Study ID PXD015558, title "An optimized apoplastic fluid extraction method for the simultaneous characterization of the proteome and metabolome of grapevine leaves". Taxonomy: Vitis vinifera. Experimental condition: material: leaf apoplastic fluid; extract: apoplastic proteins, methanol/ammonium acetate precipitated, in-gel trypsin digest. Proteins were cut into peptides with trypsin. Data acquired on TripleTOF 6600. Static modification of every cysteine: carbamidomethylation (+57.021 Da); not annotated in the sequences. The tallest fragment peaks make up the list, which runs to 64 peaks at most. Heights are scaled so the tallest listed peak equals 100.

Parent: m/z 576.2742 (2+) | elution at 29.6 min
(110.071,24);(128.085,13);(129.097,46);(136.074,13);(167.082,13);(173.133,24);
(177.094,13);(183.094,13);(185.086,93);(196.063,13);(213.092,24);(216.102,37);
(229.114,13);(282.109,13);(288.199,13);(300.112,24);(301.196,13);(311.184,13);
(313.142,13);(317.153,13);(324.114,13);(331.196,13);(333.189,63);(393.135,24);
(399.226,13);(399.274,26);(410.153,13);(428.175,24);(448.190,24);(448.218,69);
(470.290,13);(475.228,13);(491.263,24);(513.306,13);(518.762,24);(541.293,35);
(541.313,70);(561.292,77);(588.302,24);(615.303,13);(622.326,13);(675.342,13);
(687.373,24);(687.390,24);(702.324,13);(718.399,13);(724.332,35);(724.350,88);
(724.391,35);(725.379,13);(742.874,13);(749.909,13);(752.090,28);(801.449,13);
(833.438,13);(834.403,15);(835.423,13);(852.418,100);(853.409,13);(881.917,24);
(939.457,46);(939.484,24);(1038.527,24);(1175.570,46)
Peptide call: DPSQYLDGTR, 0.99
Mods: none
Formula: C48H74N14O19
Error: +7.3 ppm
Intensity explained: 45%
Bonds covered: 7 of 9
Neutral mass: 1150.534 Da
Residues whose order the peaks leave open: G8-R10
What each peak is: [(333.189, "y3"), (448.218, "y4"), (561.292, "y5"), (724.350, "y6"), (852.418, "y7"), (939.457, "y8"), (518.762, "y9++"), (213.092, "b2"), (300.112, "b3"), (428.175, "b4"), (834.403, "y7-H2O"), (835.423, "y7-NH3"), (282.109, "b3-H2O"), (410.153, "b4-H2O"), (185.086, "a2"), (216.102, "int(SQ)"), (229.114, "int(LD)"), (136.074, "immonium Y"), (853.409, "y7 M+1")]